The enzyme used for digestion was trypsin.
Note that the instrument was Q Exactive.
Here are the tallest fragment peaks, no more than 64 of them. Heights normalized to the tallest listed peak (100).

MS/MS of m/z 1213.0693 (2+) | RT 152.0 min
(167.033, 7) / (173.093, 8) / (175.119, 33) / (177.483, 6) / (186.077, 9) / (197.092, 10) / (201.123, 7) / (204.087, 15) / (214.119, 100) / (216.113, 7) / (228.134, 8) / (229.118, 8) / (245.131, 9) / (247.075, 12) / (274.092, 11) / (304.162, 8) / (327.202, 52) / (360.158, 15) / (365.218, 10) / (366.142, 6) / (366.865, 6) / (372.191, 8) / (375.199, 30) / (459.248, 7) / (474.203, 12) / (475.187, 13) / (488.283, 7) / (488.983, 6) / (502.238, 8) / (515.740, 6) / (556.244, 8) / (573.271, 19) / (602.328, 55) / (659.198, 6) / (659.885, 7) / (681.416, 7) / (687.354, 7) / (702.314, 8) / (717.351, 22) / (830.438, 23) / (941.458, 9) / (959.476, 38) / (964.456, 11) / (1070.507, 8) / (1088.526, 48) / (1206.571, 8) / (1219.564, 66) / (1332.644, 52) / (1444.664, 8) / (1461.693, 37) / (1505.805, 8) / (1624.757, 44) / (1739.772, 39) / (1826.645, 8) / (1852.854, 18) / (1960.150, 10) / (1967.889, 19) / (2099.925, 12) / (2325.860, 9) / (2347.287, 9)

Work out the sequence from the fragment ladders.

Precursor m/z 1213.0693, charge 2+, neutral mass 2424.124 Da.

y ions, from the C-terminus, starting at water plus a proton (19.018):
y1 175.119: +156.101 = R
y2 304.162: +129.043 = E
y3 375.199: +71.037 = A
y4 488.283: +113.084 = L/I
y5 602.328: +114.045 = N
y6 717.351: +115.023 = D
y7 830.438: +113.087 = L/I
y8 959.476: +129.038 = E
y9 1088.526: +129.050 = E
y10 1219.564: +131.038 = M
y11 1332.644: +113.080 = L/I
y12 1461.693: +129.049 = E
y13 1624.757: +163.064 = Y
y14 1739.772: +115.015 = D
y15 1852.854: +113.082 = L/I
y16 1967.889: +115.035 = D
Remaining mass between the last y ion and MH+: 457.24 = a gap that this step does not resolve

Stepping through the b ions from the N-terminus, beginning from a proton (1.007):
b2 214.119: +213.112 = perhaps G + R, or N + V (order unknown)
b3 327.202: +113.083 = L/I
b5 573.271: +246.069 = perhaps D + M (order unknown)
b? 964.456: +391.185 = a gap that this step does not resolve
b? 1206.571: +242.115 = perhaps E + L/I, or N + Q (order unknown)

Given the precursor mass, the b ion at 327.202 and the y ion at 1967.889 break bonds that are 131.05 apart: M

Partial sequence: [213.112]LMDLDYELMEELDNLAER. Read L as L or I.

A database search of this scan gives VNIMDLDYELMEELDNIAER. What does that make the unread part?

213.112 = VN (calculated 213.111)
Calculated mass 2424.119 Da; observed 2424.124 Da.

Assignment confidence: 99%
Peak annotations: 175.119 -> y1+, 197.092 -> b2-NH3+, 201.123 -> int(DL-CO), 214.119 -> b2+, 228.134 -> int(NI), 229.118 -> int(DL), 245.131 -> int(IM), 247.075 -> int(MD), 304.162 -> y2+, 327.202 -> b3+, 360.158 -> int(IMD), 375.199 -> y3+, 474.203 -> int(NIMD), 475.187 -> int(MDLD), 488.283 -> y4+, 556.244 -> b5-NH3+, 573.271 -> b5+, 602.328 -> y5+, 717.351 -> y6+, 830.438 -> y7+, 941.458 -> y8-H2O+, 959.476 -> y8+, 964.456 -> b8+, 1070.507 -> y9-H2O+, 1088.526 -> y9+, 1206.571 -> b10+, 1219.564 -> y10+, 1332.644 -> y11+, 1444.664 -> y12-NH3+, 1461.693 -> y12+, 1624.757 -> y13+, 1739.772 -> y14+, 1852.854 -> y15+, 1967.889 -> y16+